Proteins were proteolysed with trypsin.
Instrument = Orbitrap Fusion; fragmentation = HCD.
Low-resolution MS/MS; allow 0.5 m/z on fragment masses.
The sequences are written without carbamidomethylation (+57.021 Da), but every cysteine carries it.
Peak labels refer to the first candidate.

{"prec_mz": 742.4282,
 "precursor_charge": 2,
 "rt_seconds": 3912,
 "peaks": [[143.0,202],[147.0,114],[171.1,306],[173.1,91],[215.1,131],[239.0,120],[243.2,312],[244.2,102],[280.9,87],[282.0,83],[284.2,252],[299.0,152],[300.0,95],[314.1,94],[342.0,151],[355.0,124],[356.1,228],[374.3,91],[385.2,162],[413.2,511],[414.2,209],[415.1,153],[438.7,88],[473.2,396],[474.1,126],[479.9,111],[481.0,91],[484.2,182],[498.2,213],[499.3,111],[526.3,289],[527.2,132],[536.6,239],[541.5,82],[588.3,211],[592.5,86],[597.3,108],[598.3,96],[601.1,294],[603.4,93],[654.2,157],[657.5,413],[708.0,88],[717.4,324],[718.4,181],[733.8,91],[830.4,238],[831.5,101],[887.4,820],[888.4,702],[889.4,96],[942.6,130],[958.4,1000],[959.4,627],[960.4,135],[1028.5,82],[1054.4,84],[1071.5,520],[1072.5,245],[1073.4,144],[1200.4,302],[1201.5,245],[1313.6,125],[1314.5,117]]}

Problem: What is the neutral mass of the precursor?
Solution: The value is 1482.842 Da, the product of (m/z − 1.00728) and 2.

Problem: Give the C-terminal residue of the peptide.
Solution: Lysine, i.e. K.

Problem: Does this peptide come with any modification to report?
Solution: No, there is none to report.

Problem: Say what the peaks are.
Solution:
143.0	a(2)
147.0	y(1)
171.1	b(2)
284.2	b(3)
356.1	y(3)-18
374.3	y(3)
385.2	a(4)
413.2	b(4)
473.2	y(4)
474.1	y(4)+i
479.9	y(9)^2
498.2	a(5)
526.3	b(5)
527.2	b(5)+i
588.3	y(5)
597.3	b(6)
654.2	b(7)
657.5	y(12)^2
717.4	y(6)
718.4	y(6)+i
830.4	y(7)
831.5	y(7)+i
887.4	y(8)
958.4	y(9)
959.4	y(9)+i
1071.5	y(10)
1072.5	y(10)+i
1200.4	y(11)
1201.5	y(11)+i
1313.6	y(12)
1314.5	y(12)+i

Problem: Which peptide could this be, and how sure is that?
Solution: AVLELAGIEDVRAK
Est. probability: 0.99

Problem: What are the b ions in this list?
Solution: b2, b3, b4, b5, b6 and b7.

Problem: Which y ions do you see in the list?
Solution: y1, y3, y4, y5, y6, y7, y8, y9, y10, y11 and y12.

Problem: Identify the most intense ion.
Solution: The peak at m/z 958.4 comes from y(9), that is, the last 9 residues (AGIEDVRAK), charge 1+.